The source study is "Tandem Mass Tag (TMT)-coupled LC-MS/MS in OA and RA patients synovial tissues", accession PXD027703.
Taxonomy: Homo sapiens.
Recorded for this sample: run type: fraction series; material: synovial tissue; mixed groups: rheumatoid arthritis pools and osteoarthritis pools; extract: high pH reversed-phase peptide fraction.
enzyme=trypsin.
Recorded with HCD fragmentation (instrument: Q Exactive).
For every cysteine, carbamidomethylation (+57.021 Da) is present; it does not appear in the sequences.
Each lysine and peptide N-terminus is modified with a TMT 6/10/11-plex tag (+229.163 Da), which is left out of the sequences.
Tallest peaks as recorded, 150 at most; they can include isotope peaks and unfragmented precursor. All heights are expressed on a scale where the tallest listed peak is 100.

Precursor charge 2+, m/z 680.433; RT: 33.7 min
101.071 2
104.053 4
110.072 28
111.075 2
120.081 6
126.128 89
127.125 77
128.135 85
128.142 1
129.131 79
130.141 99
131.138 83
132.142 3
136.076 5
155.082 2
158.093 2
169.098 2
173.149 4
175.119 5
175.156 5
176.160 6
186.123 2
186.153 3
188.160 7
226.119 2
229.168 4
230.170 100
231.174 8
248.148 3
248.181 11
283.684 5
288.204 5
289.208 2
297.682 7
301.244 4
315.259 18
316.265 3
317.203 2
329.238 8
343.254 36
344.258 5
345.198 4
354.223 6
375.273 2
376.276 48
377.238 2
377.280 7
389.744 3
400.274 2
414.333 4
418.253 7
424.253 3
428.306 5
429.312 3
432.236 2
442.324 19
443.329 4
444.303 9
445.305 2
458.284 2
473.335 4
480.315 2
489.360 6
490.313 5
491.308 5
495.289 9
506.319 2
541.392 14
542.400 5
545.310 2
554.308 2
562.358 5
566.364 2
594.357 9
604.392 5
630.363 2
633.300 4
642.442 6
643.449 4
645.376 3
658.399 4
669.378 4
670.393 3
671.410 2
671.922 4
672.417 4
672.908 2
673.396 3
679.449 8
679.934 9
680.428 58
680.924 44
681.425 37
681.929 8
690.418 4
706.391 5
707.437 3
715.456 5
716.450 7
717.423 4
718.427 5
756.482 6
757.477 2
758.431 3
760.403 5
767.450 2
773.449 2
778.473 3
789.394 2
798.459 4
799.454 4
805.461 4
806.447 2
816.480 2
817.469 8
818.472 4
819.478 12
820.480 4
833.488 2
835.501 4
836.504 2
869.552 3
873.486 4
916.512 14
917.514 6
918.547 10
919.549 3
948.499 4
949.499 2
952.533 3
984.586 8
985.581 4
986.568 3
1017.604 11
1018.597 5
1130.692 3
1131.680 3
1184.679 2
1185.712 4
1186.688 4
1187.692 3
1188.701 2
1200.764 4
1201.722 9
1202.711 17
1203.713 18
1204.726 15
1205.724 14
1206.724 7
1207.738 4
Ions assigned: [(230.170, "intact tag"), (130.141, "reporter ion"), (126.128, "reporter ion"), (128.135, "reporter ion"), (131.138, "reporter ion"), (129.131, "reporter ion"), (127.125, "reporter ion"), (376.276, "y1"), (343.254, "b1"), (442.324, "b2"), (315.259, "a1"), (541.392, "b3"), (819.478, "y5"), (1017.604, "y7"), (918.547, "y6"), (231.174, "intact tag 13C"), (984.586, "b7"), (377.280, "y1 13C"), (756.482, "b5"), (642.442, "b4"), (604.392, "y3"), (491.308, "y2"), (344.258, "b1 13C"), (718.427, "y4"), (542.400, "b3 13C"), (985.581, "b7 13C"), (820.480, "y5 13C"), (671.922, "parent-NH3++"), (643.449, "b4 13C"), (443.329, "b2 13C"), (414.333, "a2"), (919.549, "y6 13C"), (316.265, "a1 13C"), (869.552, "b6"), (132.142, "reporter ion 13C"), (128.142, "reporter ion")]
Match: LVVTNLDK
Confidence: near certain
Lower-ranked matches: n/a
PTMs: only the fixed ones
Molecular formula: C56[13C]8H112N12[15N]2O17
Monoisotopic mass: 1358.8539 Da
Cleavages seen: 7 of 7
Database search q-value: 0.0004
Taxon: Homo sapiens
Precursor neutral mass: 1358.851 Da
Order not shown by the fragments: none